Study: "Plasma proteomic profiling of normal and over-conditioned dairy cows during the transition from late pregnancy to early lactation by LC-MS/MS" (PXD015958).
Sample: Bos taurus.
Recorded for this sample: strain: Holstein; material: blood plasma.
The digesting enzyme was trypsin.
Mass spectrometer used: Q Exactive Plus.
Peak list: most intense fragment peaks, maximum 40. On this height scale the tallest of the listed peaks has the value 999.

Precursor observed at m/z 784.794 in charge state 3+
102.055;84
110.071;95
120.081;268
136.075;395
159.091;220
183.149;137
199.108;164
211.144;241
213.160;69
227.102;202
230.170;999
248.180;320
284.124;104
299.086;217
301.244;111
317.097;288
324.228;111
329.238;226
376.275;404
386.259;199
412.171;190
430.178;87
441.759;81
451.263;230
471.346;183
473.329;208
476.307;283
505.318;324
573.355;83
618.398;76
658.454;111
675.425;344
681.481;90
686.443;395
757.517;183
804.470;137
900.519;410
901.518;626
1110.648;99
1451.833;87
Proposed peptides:
#1 (+229.16)-DTIIK(+100.02)PLLVEPEGLEK(+229.16) 90%
Modifications: a TMT 6/10/11-plex tag on the N-terminus, succinylation on K5 and a TMT 6/10/11-plex tag on K16
Elemental formula: C102[13C]8H184N20[15N]2O33
Explained intensity: 45%
Backbone bonds with an ion: 8 of 15
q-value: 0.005
From protein: Alpha-2-macroglobulin (A2M, Q7SIH1)
Protein positions: 898-913
Assigned peaks: 102.055 imm. E, 230.170 intact tag, 284.124 int PEG, 324.228 int PLL, 376.275 y1, 441.759 b5-H2O 2+, 451.263 y6 2+, 505.318 y2, 618.398 y3, 675.425 y4, 804.470 y5, 900.519 b5, 901.518 y6, 1110.648 b7, 1451.833 b10